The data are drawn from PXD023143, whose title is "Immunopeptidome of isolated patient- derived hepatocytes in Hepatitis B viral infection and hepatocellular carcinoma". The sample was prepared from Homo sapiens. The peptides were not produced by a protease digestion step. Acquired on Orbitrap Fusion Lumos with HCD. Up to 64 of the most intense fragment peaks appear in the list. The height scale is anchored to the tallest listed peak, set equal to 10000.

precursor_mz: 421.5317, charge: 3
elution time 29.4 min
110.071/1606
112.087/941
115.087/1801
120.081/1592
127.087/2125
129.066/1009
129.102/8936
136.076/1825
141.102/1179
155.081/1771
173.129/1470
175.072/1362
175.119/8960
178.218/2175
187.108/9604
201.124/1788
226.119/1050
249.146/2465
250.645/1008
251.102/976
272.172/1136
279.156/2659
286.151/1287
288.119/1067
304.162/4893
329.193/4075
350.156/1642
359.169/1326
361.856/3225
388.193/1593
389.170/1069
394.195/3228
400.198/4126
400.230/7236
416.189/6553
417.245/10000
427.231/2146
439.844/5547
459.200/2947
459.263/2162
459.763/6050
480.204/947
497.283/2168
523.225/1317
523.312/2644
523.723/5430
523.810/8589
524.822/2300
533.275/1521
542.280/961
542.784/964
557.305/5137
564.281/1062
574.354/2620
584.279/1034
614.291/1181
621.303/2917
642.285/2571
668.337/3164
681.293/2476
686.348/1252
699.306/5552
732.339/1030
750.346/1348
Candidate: DSRGPEGM[Oxidation]LER (99%)
Modified residues: oxidation on M8; Molecular formula: C49H83N17O20S; Calculated monoisotopic mass: 1261.5721 Da; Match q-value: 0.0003; From protein: Intracellular hyaluronan-binding protein 4 (HABP4, Q5JVS0); Order not shown by the fragments: D1-R3
Fragment annotation: {"175.12": "y1", "304.16": "y2", "417.25": "y3", "564.28": "y4", "621.30": "y5", "750.35": "y6", "359.17": "b3", "416.19": "b4", "642.29": "b6", "699.31": "b7", "350.16": "b7(2+)", "286.15": "y2-18", "557.31": "y5-64", "686.35": "y6-64", "732.34": "y6-18", "681.29": "b7-18", "175.07": "a2", "388.19": "a4", "614.29": "a6", "400.20": "precursor-64(3+)", "112.09": "imm R-17"}